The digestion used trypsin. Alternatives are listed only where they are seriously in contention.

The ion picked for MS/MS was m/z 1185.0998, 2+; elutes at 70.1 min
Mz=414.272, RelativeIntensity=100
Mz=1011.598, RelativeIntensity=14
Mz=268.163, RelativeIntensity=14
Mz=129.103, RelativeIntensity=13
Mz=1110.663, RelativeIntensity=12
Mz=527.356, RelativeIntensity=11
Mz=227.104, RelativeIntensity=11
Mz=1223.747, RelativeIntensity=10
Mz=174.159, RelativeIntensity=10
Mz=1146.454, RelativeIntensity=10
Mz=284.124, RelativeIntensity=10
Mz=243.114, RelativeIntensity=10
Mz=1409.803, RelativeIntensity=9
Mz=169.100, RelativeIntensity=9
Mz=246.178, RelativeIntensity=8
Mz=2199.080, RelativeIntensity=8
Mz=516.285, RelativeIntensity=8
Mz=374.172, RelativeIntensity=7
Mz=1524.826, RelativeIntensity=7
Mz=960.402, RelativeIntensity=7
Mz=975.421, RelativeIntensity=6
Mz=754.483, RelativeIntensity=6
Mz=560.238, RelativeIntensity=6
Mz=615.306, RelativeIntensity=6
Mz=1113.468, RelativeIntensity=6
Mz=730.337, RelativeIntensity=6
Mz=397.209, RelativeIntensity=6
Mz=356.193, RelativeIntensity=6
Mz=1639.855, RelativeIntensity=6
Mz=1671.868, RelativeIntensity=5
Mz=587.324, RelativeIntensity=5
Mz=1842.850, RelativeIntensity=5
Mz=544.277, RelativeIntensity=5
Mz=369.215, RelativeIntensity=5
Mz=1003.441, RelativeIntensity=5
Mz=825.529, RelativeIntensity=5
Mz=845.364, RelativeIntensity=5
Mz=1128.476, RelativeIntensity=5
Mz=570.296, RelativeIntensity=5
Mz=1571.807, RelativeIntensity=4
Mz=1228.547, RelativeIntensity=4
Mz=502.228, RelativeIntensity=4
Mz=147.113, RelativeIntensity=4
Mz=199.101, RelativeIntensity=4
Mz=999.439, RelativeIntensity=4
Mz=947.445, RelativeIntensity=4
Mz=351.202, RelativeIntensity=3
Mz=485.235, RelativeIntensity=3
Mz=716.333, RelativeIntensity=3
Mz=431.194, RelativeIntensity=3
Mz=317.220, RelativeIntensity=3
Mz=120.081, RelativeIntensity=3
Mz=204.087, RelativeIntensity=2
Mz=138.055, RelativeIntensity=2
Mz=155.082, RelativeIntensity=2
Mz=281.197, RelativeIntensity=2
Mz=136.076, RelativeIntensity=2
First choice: LGPEFADDDGELVDAANLIPAVK
ID confidence: 99%
Modified residues: none
Precursor error: +2.2 ppm
Intensity explained: 76%
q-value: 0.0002
Neutral mass: 2368.185 Da
Peak assignments: {"120.081": "imm. F", "129.103": "y1-H2O+", "147.113": "y1+", "155.082": "GP internal", "227.104": "PE internal", "246.178": "y2+", "268.163": "b3+", "284.124": "GPE internal", "317.220": "y3+", "369.215": "a4+", "374.172": "PEF internal", "397.209": "b4+", "414.272": "y4+", "431.194": "GPEF internal", "516.285": "a5+", "527.356": "y5+", "544.277": "b5+", "560.238": "PEFAD internal", "587.324": "a6+", "615.306": "b6+", "730.337": "b7+", "754.483": "y7+", "825.529": "y8+", "845.364": "b8+", "960.402": "b9+", "1011.598": "y10+", "1110.663": "y11+", "1146.454": "b11+", "1223.747": "y12+", "1409.803": "y14+", "1524.826": "y15+", "1639.855": "y16+", "1842.850": "b18+", "2199.080": "y21+"}